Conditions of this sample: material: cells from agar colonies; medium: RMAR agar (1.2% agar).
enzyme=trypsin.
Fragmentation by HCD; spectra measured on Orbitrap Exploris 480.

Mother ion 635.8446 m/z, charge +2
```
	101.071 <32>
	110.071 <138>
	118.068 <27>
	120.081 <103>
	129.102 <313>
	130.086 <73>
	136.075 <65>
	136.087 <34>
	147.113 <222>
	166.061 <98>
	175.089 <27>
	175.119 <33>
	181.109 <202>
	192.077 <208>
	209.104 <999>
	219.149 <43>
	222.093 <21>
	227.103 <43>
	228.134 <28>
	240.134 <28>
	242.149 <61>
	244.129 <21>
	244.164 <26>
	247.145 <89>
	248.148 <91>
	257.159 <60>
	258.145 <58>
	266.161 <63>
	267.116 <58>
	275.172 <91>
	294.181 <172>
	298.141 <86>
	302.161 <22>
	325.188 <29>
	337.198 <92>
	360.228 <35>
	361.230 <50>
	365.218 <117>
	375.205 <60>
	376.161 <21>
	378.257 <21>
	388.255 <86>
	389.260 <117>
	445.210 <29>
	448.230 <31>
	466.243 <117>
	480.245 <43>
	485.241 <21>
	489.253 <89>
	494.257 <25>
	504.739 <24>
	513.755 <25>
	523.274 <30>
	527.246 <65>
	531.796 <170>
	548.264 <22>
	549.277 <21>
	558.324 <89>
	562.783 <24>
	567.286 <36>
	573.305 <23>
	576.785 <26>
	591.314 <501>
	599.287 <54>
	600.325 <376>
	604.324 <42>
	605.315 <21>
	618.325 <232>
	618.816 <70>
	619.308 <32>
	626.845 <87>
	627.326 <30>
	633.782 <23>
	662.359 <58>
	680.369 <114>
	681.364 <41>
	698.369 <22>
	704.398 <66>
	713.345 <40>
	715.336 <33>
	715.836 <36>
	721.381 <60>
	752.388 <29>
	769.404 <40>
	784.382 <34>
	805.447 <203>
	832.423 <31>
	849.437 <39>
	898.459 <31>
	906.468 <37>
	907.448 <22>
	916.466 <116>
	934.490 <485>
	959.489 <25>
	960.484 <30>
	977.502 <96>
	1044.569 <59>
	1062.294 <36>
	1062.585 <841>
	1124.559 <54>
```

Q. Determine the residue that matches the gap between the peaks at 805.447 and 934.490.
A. Peak-to-peak difference 129.043; matches glutamate (E), residue mass 129.043.

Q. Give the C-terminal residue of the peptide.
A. Lysine (K).

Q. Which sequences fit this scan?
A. AHKETLPEAFK - 0.99

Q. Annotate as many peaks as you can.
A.
209.104,b2
1062.585,y9
591.314,y5
934.490,y8
600.325,y10^2
129.102,y1-H2O
147.113,y1
805.447,y7
181.109,a2
294.181,y2
531.796,y9^2
110.071,immonium H
365.218,y3
466.243,b4
916.466,y8-H2O
680.369,b6
120.081,immonium F
977.502,b9
337.198,b3
489.253,b9^2
626.845,precursor-H2O^2
298.141,internal-PEA
130.086,y1-NH3
704.398,y6
266.161,internal-HK
1044.569,y9-H2O
258.145,internal-KE
662.359,b6-H2O
1124.559,b10
480.245,b9-H2O^2
227.103,internal-PE
906.468,b8
567.286,b5
448.230,b4-H2O
627.326,precursor-NH3^2
960.484,b9-NH3
445.210,internal-PEAF
240.134,internal-KE-H2O
494.257,y4
959.489,b9-H2O
562.783,b10^2
573.305,y5-H2O
549.277,b5-H2O

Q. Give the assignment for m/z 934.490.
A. What appears at m/z 934.490 is y8, namely the last 8 residues (ETLPEAFK), charge 1+.

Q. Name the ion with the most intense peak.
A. The annotation at m/z 209.104 is b2, which stands for the first 2 residues (AH), charge 1+.